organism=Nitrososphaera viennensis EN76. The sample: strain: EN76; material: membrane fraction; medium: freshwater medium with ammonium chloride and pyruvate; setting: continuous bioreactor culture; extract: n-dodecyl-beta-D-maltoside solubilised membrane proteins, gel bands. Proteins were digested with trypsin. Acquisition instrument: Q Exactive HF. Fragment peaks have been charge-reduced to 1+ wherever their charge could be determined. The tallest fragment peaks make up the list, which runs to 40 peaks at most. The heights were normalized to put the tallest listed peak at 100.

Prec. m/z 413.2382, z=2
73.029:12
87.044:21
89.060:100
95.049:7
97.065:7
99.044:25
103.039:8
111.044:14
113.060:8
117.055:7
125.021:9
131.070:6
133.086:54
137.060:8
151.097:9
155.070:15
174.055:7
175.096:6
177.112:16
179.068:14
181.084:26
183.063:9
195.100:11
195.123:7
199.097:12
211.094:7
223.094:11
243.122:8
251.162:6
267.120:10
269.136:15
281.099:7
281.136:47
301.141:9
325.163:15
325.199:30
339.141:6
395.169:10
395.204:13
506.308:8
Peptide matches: unknown
Precursor neutral mass: 824.462 Da